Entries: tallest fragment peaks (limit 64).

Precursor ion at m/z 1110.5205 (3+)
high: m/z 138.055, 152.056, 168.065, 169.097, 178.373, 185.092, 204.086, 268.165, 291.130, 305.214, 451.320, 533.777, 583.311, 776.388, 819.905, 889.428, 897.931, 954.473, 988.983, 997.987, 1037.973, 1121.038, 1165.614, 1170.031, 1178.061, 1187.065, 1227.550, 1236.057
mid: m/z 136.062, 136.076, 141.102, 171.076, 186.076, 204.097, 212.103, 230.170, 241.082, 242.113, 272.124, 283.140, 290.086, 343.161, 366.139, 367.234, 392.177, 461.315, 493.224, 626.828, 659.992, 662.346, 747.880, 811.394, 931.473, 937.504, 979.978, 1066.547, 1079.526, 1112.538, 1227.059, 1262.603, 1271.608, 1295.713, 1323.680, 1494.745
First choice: [+304.2071]-RSPYEEVSAGNGSSS[+79.9663]LSYTNPAVVTTSAN
Reliability: 65%
Alternative assignments: [+304.2071]-RSPYEEVSAGNGSS[+79.9663]SLSYTNPAVVTTSAN 30%
These differ only in where the modification sits.
Source protein: Mucin-1 (Muc1, Q02496)
Species: Mus musculus
Measured neutral mass: 3328.540 Da
Marked peaks, assuming the first: 136.076 immonium Y | 141.102 PA-CO internal | 169.097 PA internal | 185.092 SP internal | 204.097 y2 | 212.103 NP internal | 268.165 PAV internal | 283.140 NPA internal | 291.130 y3 | 305.214 cleaved tag | 367.234 PAVV internal | 392.177 y4 | 461.315 b1 | 493.224 y5 | 533.777 b6++ | 583.311 b7++ | 626.828 b8++ | 662.346 b9++ | 747.880 b11++ | 776.388 b12++ | 811.394 b13-NH3++ | 819.905 b13++ | 897.931 b15-H3PO4++ | 937.504 b5 | 954.473 b16-H3PO4++ | 997.987 b17-H3PO4++ | 1037.973 b17-H2O++ | 1066.547 b6 | 1079.526 b18-H3PO4++ | 1165.614 b7 | 1170.031 b19-H2O++ | 1187.065 b20-H3PO4++ | 1227.059 b20-H2O++ | 1227.550 b20-NH3++ | 1236.057 b20++ | 1323.680 b9 | 1494.745 b11

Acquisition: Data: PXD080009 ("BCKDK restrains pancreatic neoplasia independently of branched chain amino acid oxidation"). Species of origin: Mus musculus. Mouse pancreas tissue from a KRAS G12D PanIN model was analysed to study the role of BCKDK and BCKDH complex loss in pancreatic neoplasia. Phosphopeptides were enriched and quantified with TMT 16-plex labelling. Recorded for this sample: material: pancreas tissue; extract: phosphopeptide enrichment (Fe-NTA). Digestion protease: trypsin. Instrument: Orbitrap Fusion Lumos (fragmentation by HCD).